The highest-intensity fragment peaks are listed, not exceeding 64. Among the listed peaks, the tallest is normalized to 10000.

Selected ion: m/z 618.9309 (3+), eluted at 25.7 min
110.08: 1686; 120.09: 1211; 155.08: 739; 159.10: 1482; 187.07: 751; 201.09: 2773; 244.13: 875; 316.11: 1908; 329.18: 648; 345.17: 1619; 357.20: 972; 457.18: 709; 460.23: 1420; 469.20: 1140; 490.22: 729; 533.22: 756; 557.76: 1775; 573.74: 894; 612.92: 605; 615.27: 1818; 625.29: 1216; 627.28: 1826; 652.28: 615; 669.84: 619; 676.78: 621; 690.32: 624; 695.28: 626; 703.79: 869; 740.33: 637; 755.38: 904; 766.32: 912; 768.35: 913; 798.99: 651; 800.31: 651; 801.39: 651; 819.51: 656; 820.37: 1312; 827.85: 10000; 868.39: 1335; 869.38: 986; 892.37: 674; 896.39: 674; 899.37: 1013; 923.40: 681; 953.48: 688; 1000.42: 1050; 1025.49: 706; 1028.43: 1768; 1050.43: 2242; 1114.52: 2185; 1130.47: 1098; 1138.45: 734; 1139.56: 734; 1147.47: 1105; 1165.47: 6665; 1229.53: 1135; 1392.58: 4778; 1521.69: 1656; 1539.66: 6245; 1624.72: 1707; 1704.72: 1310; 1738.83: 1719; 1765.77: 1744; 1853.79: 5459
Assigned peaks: 490.22 = y4; 627.28 = y5 +H; 1114.52 = y9; 557.76 = y9 2+; 1229.53 = y10 +D; 615.27 = y10 2+; 1392.58 = y11 +Y; 1539.66 = y12 +F; 827.85 = y13 2+ +D; 892.37 = y14 2+ +E; 201.09 = b2 +AE; 316.11 = b3 +D; 1704.72 = b14-NH3; 612.92 = p-H2O 3+
Peptide candidates:
- AEDFYDCRVEHWGLD (prob. 0.99)
Theoretical neutral mass: 1853.7679 Da
Precursor error: +1.6 ppm
Bond coverage: 8 of 14
Source protein: HLA class II histocompatibility antigen, DP alpha 1 chain (HLA-DPA1, P20036)
Protein positions: 188-202
Measured neutral mass: 1853.771 Da

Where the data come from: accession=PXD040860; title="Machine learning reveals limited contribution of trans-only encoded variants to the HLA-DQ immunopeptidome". The sample originates from Homo sapiens. Recorded for this sample: run type: fraction series; strain: IHW09093; material: HLA-homozygous B lymphoblastoid cells; medium: RPMI with 15% fetal bovine serum and sodium pyruvate; extract: HLA-DQ-bound peptides (SPVL3 antibody affinity eluate); fraction: RP-HPLC fraction 23. Keep in mind that nobody digested this sample with a protease before measuring it. Measurements were performed with TripleTOF 5600 as the instrument.